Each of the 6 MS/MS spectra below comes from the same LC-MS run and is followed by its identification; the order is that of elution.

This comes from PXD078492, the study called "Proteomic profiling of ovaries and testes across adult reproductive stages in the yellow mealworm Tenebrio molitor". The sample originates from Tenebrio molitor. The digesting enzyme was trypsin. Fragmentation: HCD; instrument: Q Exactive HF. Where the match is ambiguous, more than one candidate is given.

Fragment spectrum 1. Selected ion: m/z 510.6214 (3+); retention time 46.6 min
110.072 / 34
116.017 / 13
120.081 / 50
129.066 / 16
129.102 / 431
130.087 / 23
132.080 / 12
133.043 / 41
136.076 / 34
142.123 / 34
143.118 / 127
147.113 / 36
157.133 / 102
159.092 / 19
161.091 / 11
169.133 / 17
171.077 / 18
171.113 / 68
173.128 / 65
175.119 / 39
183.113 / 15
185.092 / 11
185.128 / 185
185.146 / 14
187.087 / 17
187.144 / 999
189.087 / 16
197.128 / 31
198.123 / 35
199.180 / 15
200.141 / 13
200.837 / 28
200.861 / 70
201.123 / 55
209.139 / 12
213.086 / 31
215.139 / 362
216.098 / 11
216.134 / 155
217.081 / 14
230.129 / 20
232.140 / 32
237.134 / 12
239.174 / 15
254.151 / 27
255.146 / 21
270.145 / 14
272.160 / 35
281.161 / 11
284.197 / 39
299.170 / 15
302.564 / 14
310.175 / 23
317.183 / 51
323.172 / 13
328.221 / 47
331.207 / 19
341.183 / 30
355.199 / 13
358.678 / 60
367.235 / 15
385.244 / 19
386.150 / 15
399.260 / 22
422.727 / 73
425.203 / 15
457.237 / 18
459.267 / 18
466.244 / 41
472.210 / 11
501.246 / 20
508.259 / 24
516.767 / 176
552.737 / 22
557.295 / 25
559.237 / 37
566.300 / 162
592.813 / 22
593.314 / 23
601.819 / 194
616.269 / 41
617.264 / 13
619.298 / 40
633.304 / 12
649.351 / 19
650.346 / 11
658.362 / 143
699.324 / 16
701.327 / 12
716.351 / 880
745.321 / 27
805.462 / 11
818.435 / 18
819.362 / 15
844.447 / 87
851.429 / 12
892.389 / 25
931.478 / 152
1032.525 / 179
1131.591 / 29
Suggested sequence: TIIAVTSKPC[+57.0215]QVGR [99%]
Chemical formula: C65H116N20O20S
Calculated monoisotopic mass: 1528.8395 Da
Neutral mass: 1528.842 Da
Stretches of unproven order: T1-I2
Fragment ions:
133.04: imm. C(cam)
143.12: internal AV-CO
157.13: internal IA-CO
161.09: internal TS-CO
171.08: internal TS-H2O
171.11: internal AV
173.13: internal VT-CO
175.12: y1+
183.11: internal VT-H2O
185.13: internal IA
187.14: a2+
189.09: internal TS
197.13: b2-H2O+
198.12: internal SK-H2O
201.12: internal VT
215.14: b2+
216.13: internal SK
232.14: y2+
254.15: internal AVT-H2O
272.16: internal AVT
284.20: internal IAV
299.17: internal TSK-H2O
317.18: internal TSK
328.22: b3+
331.21: y3+
358.68: y6++
385.24: internal IAVT
386.15: internal PC[+57.0215]Q
399.26: b4+
422.73: y7++
457.24: y8-H2O++
459.27: y4+
466.24: y8++
516.77: y9++
557.30: y10-H2O++
566.30: y10++
592.81: y11-H2O++
593.31: y11-H2O++ iso1
601.82: y11++
619.30: y5+
649.35: y12-H2O++
658.36: y12++
699.32: y6-NH3+
716.35: y6+
844.45: y7+
931.48: y8+
1032.53: y9+
1131.59: y10+

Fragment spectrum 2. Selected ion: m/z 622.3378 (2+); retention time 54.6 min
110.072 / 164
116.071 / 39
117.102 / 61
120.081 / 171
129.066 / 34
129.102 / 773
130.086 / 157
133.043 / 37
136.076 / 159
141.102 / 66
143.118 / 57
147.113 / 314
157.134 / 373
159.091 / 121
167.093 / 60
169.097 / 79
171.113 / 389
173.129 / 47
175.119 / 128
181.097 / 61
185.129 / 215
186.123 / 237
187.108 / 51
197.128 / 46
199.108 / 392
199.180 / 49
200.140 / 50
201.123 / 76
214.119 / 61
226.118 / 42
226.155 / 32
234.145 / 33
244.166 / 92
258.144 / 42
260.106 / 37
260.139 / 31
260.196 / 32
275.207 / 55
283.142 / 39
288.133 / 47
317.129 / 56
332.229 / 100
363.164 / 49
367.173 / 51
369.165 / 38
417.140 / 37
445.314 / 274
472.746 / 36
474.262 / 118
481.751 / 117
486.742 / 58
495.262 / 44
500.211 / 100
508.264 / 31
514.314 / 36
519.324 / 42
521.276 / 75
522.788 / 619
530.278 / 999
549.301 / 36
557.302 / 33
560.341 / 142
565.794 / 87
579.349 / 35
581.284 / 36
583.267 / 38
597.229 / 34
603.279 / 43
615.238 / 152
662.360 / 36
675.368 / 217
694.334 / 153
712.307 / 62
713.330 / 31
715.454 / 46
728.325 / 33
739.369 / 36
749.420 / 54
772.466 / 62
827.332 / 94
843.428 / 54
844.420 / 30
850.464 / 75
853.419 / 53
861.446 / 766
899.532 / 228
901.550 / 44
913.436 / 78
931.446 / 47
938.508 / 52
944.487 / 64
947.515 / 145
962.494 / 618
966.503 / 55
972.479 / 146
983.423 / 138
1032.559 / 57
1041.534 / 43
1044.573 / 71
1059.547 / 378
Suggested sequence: LAPTWDDLGKK [99%]
Chemical formula: C57H90N14O17
Calculated monoisotopic mass: 1242.6608 Da
Neutral mass: 1242.661 Da
Stretches of unproven order: none
Fragment ions:
129.10: y1-H2O+
130.09: y1-NH3+
141.10: internal AP-CO
143.12: internal LG-CO
147.11: y1+
157.13: a2+
159.09: imm. W
169.10: internal AP
171.11: internal LG
181.10: internal PT-H2O
185.13: b2+
186.12: internal GK
199.11: internal PT
260.14: internal TW-CO
275.21: y2+
288.13: internal TW
332.23: y3+
417.14: internal WDD
445.31: y4+
472.75: y8-H2O++
481.75: y8++
500.21: internal PTWD
521.28: y9-H2O++
530.28: y9++
560.34: y5+
565.79: y10++
615.24: internal PTWDD
675.37: y6+
728.33: internal PTWDDL
843.43: y7-H2O+
844.42: y7-NH3+
861.45: y7+
944.49: y8-H2O+
962.49: y8+
1041.53: y9-H2O+
1059.55: y9+

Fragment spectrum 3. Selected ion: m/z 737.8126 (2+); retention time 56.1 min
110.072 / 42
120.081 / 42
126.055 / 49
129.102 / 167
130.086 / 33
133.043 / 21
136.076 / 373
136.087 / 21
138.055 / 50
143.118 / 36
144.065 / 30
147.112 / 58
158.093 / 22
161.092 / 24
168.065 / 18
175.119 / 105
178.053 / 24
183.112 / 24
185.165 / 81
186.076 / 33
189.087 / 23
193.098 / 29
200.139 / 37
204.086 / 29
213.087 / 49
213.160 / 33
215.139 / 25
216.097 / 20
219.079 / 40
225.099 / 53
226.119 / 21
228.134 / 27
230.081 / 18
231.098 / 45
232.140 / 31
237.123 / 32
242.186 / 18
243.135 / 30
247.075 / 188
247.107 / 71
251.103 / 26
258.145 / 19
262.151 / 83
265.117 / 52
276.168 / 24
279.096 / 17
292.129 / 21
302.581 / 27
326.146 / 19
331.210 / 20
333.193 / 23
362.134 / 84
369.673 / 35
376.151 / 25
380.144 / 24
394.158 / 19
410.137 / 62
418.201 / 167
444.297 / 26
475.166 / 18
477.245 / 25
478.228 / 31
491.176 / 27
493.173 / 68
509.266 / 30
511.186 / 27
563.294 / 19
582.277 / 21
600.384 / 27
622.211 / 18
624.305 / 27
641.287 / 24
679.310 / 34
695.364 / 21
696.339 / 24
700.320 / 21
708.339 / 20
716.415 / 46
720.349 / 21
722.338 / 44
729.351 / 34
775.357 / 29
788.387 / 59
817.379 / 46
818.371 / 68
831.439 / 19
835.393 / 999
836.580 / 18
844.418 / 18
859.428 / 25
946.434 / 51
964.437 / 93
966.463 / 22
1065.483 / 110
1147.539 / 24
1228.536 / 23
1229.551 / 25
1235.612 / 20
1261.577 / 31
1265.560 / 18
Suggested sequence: MDYTEPPYSESR [99%]
Chemical formula: C63H91N15O24S
Calculated monoisotopic mass: 1473.6082 Da
Neutral mass: 1473.611 Da
Stretches of unproven order: M1-D2, S9-E10
Fragment ions:
136.08: imm. Y
158.09: y1-NH3+
175.12: y1+
213.09: internal TE-H2O
219.08: a2+
231.10: internal TE
237.12: internal YT-CO
247.08: b2+
247.11: internal YT-H2O
251.10: internal YS
262.15: y2+
265.12: internal YT
279.10: internal DY
362.13: internal DYT-H2O
369.67: y6++
376.15: internal YTE-H2O
380.14: internal DYT
394.16: internal YTE
410.14: b3+
418.20: y7++
478.23: y4+
493.17: b4-H2O+
511.19: b4+
622.21: b5-H2O+
641.29: y5+
817.38: y7-H2O+
818.37: y7-NH3+
835.39: y7+
946.43: y8-H2O+
964.44: y8+
1065.48: y9+
1228.54: y10+

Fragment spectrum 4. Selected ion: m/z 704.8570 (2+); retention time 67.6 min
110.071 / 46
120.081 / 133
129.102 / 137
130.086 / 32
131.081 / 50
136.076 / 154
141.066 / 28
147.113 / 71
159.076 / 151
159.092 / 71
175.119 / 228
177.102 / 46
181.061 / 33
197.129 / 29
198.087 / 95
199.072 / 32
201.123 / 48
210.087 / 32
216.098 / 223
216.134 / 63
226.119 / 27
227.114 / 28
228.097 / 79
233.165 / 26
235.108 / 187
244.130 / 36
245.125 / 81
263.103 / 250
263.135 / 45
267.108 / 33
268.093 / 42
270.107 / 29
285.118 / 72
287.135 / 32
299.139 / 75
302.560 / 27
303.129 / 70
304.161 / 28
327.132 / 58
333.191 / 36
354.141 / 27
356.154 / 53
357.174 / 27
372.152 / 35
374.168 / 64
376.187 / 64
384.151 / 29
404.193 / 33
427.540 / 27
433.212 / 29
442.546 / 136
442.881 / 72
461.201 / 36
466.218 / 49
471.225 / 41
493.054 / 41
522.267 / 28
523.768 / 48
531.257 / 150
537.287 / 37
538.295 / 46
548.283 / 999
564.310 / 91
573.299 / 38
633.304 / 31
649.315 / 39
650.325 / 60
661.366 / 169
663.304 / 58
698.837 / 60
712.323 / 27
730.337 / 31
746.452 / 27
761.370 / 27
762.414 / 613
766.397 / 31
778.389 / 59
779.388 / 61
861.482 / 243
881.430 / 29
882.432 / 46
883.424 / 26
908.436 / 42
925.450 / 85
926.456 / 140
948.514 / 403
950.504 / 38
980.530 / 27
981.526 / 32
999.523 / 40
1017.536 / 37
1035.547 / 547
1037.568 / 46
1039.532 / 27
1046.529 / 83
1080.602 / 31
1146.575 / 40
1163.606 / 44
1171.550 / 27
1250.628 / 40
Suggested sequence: ASSQSSVTIPFER [99%]
Chemical formula: C60H97N17O22
Calculated monoisotopic mass: 1407.6994 Da
Neutral mass: 1407.699 Da
Stretches of unproven order: A1-S2, P10-F11
Fragment ions:
120.08: imm. F
131.08: a2+
141.07: b2-H2O+
159.08: b2+
175.12: y1+
198.09: internal SQ-H2O
201.12: internal VT
216.10: internal SQ
228.10: b3-H2O+
285.12: internal SSQ-H2O
287.14: y2-NH3+
303.13: internal SSQ
304.16: y2+
356.15: b4-H2O+
374.17: b4+
461.20: b5+
531.26: y4-NH3+
548.28: y4+
573.30: y10-H2O++
661.37: y5+
730.34: b8-H2O+
762.41: y6+
861.48: y7+
948.51: y8+
1017.54: y9-H2O+
1035.55: y9+
1146.58: y10-NH3+
1163.61: y10+
1250.63: y11+

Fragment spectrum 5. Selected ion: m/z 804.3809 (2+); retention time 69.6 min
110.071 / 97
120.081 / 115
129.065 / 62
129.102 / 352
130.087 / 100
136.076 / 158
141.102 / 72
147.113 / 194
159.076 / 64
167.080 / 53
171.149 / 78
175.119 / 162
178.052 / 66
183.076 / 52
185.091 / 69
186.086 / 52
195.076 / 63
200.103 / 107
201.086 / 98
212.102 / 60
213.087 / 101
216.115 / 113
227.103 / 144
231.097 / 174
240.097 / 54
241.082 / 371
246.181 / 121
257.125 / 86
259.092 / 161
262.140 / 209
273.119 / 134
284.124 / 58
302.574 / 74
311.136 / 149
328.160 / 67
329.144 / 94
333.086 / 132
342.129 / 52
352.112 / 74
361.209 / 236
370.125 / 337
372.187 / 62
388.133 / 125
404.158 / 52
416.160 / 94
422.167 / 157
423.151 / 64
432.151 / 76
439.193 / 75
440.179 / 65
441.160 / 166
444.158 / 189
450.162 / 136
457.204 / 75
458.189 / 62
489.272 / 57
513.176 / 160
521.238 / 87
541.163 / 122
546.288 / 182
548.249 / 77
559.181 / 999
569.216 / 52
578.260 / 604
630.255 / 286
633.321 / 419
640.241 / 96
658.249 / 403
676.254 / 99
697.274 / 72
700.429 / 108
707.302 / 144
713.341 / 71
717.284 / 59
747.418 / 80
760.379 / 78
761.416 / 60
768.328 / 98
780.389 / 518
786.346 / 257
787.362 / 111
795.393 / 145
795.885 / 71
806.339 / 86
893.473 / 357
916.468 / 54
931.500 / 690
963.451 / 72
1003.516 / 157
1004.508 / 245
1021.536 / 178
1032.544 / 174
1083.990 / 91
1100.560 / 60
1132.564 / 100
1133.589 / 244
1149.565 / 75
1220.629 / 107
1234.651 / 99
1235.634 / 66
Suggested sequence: EEEAQQLFSGQVDK [99%]
Chemical formula: C68H106N18O27
Calculated monoisotopic mass: 1606.7475 Da
Neutral mass: 1606.747 Da
Stretches of unproven order: A4-Q5
Fragment ions:
120.08: imm. F
129.10: y1-H2O+
130.09: y1-NH3+
147.11: y1+
231.10: a2+
241.08: b2-H2O+
259.09: b2+
262.14: y2+
273.12: internal SGQ
311.14: internal EAQ-H2O
328.16: internal AQQ
329.14: internal EAQ
361.21: y3+
370.13: b3-H2O+
372.19: internal SGQV
388.13: b3+
441.16: b4-H2O+
457.20: internal EAQQ
458.19: internal EEAQ
489.27: y4+
546.29: y5+
569.22: b5-H2O+
633.32: y6+
697.27: b6-H2O+
780.39: y7+
893.47: y8+
1003.52: y9-H2O+
1004.51: y9-NH3+
1021.54: y9+
1132.56: y10-NH3+
1220.63: y11+

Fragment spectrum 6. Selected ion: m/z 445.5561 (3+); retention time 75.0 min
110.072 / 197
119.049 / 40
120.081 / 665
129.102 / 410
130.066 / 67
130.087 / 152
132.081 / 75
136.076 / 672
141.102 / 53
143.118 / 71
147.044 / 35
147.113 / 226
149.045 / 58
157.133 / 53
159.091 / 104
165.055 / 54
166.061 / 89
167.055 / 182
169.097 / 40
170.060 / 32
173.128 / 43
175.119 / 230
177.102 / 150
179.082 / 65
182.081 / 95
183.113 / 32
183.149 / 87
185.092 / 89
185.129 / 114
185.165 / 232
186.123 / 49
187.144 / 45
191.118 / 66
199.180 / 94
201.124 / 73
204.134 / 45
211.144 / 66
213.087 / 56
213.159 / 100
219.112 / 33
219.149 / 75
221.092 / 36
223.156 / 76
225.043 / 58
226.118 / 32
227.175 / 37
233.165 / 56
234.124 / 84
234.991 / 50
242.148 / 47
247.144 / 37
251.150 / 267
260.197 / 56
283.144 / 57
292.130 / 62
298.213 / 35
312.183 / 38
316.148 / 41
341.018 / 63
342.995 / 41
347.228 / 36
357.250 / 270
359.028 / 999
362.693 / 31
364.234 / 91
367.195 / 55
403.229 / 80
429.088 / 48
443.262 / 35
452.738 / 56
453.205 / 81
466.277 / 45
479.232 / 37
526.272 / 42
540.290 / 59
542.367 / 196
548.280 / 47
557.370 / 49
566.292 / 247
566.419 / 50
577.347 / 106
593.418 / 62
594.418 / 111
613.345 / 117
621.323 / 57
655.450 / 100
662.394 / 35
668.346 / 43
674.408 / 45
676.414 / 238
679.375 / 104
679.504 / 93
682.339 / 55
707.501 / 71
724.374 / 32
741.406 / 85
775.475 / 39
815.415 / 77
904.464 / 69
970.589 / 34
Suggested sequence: DPAFYQFYKR [99%]
Chemical formula: C65H87N15O16
Calculated monoisotopic mass: 1333.6455 Da
Neutral mass: 1333.646 Da
Stretches of unproven order: D1-P2, Y8-K9
Fragment ions:
120.08: imm. F
136.08: imm. Y
175.12: y1+
185.09: a2+
213.09: b2+
362.69: y5-NH3++
452.74: y6++
466.28: y3+
479.23: internal PAFY
526.27: y7++
613.35: y4+
724.37: y5-NH3+
741.41: y5+
904.46: y6+